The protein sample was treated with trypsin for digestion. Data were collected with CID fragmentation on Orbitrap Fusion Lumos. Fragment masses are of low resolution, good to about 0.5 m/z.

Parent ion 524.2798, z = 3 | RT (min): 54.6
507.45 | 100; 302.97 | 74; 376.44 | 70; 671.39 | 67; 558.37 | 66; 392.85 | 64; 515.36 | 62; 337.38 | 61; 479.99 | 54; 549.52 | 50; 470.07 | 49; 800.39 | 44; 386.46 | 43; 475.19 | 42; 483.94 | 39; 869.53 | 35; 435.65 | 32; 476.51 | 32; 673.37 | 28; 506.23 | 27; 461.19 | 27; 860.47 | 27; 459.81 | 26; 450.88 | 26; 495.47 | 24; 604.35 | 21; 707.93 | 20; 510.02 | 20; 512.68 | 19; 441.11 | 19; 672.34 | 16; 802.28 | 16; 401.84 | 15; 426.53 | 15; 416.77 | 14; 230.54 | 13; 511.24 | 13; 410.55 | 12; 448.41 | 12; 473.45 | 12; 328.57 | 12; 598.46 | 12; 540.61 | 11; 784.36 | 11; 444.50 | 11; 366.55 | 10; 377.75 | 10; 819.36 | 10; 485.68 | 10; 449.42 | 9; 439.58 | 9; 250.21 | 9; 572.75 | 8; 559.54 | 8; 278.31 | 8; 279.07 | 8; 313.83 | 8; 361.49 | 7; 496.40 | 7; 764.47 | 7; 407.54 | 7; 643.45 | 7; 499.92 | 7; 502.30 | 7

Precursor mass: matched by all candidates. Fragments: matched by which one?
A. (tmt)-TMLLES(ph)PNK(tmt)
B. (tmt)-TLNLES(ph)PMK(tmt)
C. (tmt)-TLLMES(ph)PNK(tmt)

Choose B, (tmt)-TLNLES(ph)PMK(tmt).

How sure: confident, 99%
Peaks accounted for: [(376.44, "y1"), (604.35, "y3"), (386.46, "y4^2"), (450.88, "y5^2"), (444.50, "b2"), (558.37, "b3"), (671.39, "b4"), (800.39, "b5"), (598.46, "b8^2"), (673.37, "y4-H3PO4"), (337.38, "y4-H3PO4^2"), (401.84, "y5-H3PO4^2"), (515.36, "y7-H3PO4^2"), (869.53, "b6-H3PO4"), (549.52, "b8-H3PO4^2"), (507.45, "y2 or y6^2"), (559.54, "b3 isotope"), (672.34, "b4 isotope")]